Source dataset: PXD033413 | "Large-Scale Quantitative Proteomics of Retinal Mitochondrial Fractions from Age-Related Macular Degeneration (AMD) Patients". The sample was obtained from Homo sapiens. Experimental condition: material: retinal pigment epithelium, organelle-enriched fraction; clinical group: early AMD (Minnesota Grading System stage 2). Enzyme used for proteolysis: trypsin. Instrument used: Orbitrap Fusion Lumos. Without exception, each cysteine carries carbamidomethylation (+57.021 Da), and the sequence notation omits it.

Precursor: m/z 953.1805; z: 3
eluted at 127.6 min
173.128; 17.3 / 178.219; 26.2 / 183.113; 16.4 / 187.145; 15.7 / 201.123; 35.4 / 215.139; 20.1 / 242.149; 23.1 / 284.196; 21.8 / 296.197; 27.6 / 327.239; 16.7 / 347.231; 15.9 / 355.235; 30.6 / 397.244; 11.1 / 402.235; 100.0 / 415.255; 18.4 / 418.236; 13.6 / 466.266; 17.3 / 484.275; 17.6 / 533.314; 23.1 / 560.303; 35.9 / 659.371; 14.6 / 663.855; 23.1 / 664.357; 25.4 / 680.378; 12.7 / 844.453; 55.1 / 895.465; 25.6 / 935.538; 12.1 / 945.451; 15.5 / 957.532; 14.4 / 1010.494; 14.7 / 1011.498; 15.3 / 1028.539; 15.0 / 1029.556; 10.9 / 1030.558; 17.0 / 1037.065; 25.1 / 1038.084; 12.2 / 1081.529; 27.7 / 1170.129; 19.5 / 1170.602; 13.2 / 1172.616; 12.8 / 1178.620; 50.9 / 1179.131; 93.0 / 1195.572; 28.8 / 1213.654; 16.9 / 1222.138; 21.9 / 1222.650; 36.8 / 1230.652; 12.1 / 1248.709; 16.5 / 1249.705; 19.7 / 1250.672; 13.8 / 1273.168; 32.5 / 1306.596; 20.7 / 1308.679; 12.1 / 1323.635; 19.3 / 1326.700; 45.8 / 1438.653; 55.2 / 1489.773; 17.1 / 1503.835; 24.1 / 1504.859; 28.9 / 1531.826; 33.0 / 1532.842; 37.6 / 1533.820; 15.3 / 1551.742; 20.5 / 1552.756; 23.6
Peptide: VTLTSPWPRPLPWPGNTLGQVGTPGTK
Confidence in the match: strong, 90%
PTMs: none | Elemental formula: C132H205N35O36 | Calculated monoisotopic mass: 2856.5286 Da | Mass error: -3.1 ppm | Share of listed intensity explained: 58% | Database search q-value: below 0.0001 | Source protein: GH3 domain-containing protein (GHDC, Q8N2G8) | Location: 154-180 | Measured neutral mass: 2856.520 Da | Order not shown by the fragments: V1-T2, L3-T4, P6-W7, P8-L11, P12-W13, P14-G15, N16-T17, G19-Q20, G22-T23, P24-K27
Ions assigned: 173.13 a2, 183.11 b2-18, 187.15 internal-TL-28, 201.12 b2, 215.14 internal-TL, 296.20 b3-18, 397.24 b4-18, 402.24 y4, 415.26 b4, 484.28 b5-18, 560.30 y6, 659.37 y7, 663.86 y14(2+), 664.36 y14(2+) M+1, 844.45 y9, 957.53 y10, 1028.54 y20-17(2+), 1037.07 y20(2+), 1170.13 y22-17(2+), 1172.62 y12, 1178.62 y22(2+), 1179.13 y22(2+) M+1, 1222.14 y23(2+), 1222.65 y23(2+) M+1, 1248.71 b11, 1249.71 b11 M+1, 1308.68 y14-18, 1326.70 y14, 1503.84 a13, 1531.83 b13, 1532.84 b13 M+1